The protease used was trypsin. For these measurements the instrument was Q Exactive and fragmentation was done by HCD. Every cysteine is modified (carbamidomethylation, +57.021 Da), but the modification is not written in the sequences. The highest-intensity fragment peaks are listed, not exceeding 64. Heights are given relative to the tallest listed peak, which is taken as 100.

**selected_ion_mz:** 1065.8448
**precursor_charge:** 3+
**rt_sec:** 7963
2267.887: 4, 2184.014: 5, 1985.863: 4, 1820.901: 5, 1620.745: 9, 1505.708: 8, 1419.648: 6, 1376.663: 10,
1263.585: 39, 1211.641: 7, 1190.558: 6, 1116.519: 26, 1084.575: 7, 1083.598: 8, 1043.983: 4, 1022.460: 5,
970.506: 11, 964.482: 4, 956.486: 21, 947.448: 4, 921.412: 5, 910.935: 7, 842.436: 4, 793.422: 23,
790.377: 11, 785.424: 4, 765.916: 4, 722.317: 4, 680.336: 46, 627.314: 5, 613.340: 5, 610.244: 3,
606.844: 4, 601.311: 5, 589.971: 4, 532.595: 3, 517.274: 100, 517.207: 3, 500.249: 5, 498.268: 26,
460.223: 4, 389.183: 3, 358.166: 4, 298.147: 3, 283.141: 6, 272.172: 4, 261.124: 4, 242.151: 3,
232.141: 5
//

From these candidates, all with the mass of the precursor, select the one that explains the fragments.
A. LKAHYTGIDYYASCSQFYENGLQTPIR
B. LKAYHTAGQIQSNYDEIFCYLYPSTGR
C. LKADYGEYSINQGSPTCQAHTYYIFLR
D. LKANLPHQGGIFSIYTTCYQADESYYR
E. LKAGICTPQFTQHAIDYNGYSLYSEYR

Option B: LKAYHTAGQIQSNYDEIFCYLYPSTGR. Matching the b and y ions to the spectrum gives 1 for A, 16 for B, 0 for C, 0 for D and 0 for E.

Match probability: 0.99
Marked peaks: y2+ +GR (232.141); y5+ +PST (517.274); y6+ +Y (680.336); y7+ +L (793.422); y8+ +Y (956.486); y9+ +C (1116.519); y10+ +F (1263.585); y11+ +I (1376.663); y12+ +E (1505.708); y13+ +D (1620.745); b5+ (613.340); b7+ +TA (785.424); b8+ +G (842.436); b9+ +Q (970.506); b10+ +I (1083.598); b11+ +Q (1211.641); y5-NH3+ (500.249); int QI (242.151); int YP (261.124)